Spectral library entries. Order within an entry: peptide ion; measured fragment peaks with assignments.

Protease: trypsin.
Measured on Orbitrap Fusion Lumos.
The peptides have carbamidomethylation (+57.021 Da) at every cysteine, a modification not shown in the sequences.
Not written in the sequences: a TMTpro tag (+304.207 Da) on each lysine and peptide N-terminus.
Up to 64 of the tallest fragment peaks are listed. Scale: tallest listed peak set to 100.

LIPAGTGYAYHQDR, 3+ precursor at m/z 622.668
-----
136.076   21 <imm. Y>
226.118   6 <int. PAG>
226.813   7
226.829   9
230.170   4
233.180   4
278.135   8 <y4++>
305.214   9 <cleaved tag>
309.155   7
314.720   7
318.206   4
359.667   5 <y5++>
359.725   5
390.303   11 <a1+>
395.184   5 <y6++>
418.204   12 <y3+>
418.298   66 <b1+>
423.754   8
448.780   6
451.321   8
459.272   5
476.717   5 <y7++>
503.387   8 <a2+>
505.330   10
508.341   13
531.382   100 <b2+>
555.262   21 <y4+>
586.842   14
587.343   24
604.398   10
635.405   21
699.471   10 <b4+>
713.354   7
714.358   9
718.325   22 <y5+>
718.443   4
756.492   9 <b5+>
789.362   26 <y6+>
817.485   4
827.441   6
847.502   4
853.005   22
855.510   5
856.012   14
856.511   22
914.561   10 <b7+>
917.535   6
952.425   9 <y7+>
1009.448   15 <y8+>
1013.556   4
1067.574   6
1083.597   32
1084.597   59
1088.605   6
1110.495   4 <y9+>
1167.520   10 <y10+>
1173.680   5
1174.684   6
1238.547   5 <y11+>
1335.611   7 <y12+>
1336.597   7
1543.864   6
1545.860   4
1557.904   5
-----
Probability: 99%

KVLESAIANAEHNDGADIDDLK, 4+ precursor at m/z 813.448
-----
110.071   30 <imm. H>
183.148   13
211.143   14
226.815   26
226.831   10
233.179   10
305.213   12 <cleaved tag>
369.261   9 <b1++>
389.726   13
390.225   15
404.219   12
413.225   12
418.794   12 <b2++>
427.228   12
433.272   20
451.319   100 <y1+>
457.241   11
468.247   12
475.337   13 <b3++>
525.778   15
539.857   18 <b4++>
564.403   32 <y2+>
564.790   22
567.292   14
576.366   10
580.339   21
583.373   14 <b5++>
600.309   14
607.407   43
618.893   55 <b6++>
647.403   17
663.044   22
675.435   37 <b7++>
679.436   17 <y3+>
694.439   47
701.054   29 <b14+++>
710.953   28 <b8++>
724.390   16
743.913   13
767.974   21 <b9++>
782.082   17 <b17+++>
794.456   26 <y4+>
803.492   25 <b10++>
809.192   13 <precursor-NH3++++>
809.445   12 <precursor-NH3++++ 13C>
825.443   12
868.014   37 <b11++>
907.542   19 <y5+>
925.502   10
935.487   12
936.552   11
953.498   62
980.499   21
981.501   26
996.518   8
1022.566   16 <y6+>
1030.546   11
1030.881   50
1128.574   11
1150.624   30 <y8+>
1163.629   11
1199.610   13
1265.653   15 <y9+>
2981.612   9
-----
Probability: 99%

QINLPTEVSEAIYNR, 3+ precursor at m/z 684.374
-----
171.112   5 <int. PT-CO>
175.118   6 <y1+>
181.097   9 <int. PT-H2O>
199.107   7 <int. PT>
225.042   3
226.817   10
228.133   5 <int. IN>
231.097   3 <int. TE>
239.094   3
251.171   5
272.134   4 <y2-NH3+>
288.118   5 <int. SEA>
289.161   4 <y2+>
299.060   3
308.192   5
310.139   16 <int. PTE-H2O>
328.149   13 <int. PTE>
330.703   9
341.016   3
355.069   9
359.027   18
364.734   3
387.245   14
399.223   3
405.277   4 <a1+>
418.171   2
427.218   4 <int. PTEV>
429.087   10
432.270   3
433.272   48 <b1+>
435.196   6 <y3-NH3+>
452.224   15 <y3+>
468.776   3
518.362   4 <a2+>
519.299   2
541.810   4
546.355   29 <b2+>
548.280   2 <y4-NH3+>
565.307   13 <y4+>
632.403   8 <a3+>
636.344   29 <y5+>
639.818   3 <y11++>
659.394   6
660.398   100 <b3+>
714.327   2
729.492   2
745.487   16 <a4+>
747.380   2 <y6-H2O+>
756.455   2 <b4-NH3+>
765.386   15 <y6+>
772.479   4
773.482   78 <b4+>
834.409   3 <y7-H2O+>
835.389   3 <y7-NH3+>
852.418   61 <y7+>
951.486   25 <y8+>
971.585   3 <b6+>
1062.516   4 <y9-H2O+>
1080.529   16 <y9+>
1100.624   6 <b7+>
1181.575   20 <y10+>
1191.560   7
1260.617   10 <y11-H2O+>
1278.628   37 <y11+>
-----
Probability: 99%